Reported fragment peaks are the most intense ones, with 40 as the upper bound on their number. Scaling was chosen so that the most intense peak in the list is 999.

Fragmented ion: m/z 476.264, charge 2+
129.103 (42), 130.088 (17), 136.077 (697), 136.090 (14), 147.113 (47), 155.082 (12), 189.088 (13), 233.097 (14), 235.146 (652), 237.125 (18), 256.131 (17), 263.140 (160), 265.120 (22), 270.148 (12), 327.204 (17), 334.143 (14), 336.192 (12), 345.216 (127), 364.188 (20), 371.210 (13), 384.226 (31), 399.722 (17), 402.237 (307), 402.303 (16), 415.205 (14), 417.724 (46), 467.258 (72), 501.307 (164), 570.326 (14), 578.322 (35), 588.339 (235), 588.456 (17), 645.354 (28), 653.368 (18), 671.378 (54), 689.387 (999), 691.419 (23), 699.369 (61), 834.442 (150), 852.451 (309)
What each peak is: 147.113 y(1)+, 345.216 y(3)+, 402.237 y(4)+, 501.307 y(5)+, 588.339 y(6)+, 689.387 y(7)+, 852.451 y(8)+, 263.140 b(2)+, 364.188 b(3)+, 129.103 y(1)-H2O+, 130.088 y(1)-NH3+, 327.204 y(3)-H2O+, 384.226 y(4)-H2O+, 570.326 y(6)-H2O+, 671.378 y(7)-H2O+, 834.442 y(8)-H2O+, 417.724 y(8)-H2O++, 235.146 a(2)+, 336.192 a(3)+, 467.258 parent-H2O++, 155.082 int. GP, 189.088 int. TS, 237.125 int. YT-CO, 256.131 int. GPT, 265.120 int. YT, 136.077 imm. Y
Top hit: VYTSVGPTK (99%)
Modifications: none | Backbone bonds with an ion: 7 of 8 | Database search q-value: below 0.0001 | Precursor neutral mass: 950.513 Da

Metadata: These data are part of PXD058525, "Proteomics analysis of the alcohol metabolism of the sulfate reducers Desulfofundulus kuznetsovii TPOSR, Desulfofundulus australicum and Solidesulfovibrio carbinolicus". Recorded for this sample: material: cells; genotype: wild type; treatment: electron donor: ethanol; dose: 20 mM; medium: sulfate basal medium with cobalt and vitamin B12; time: mid-exponential phase. Cleaved with trypsin. Setup: Orbitrap Exploris 480, HCD.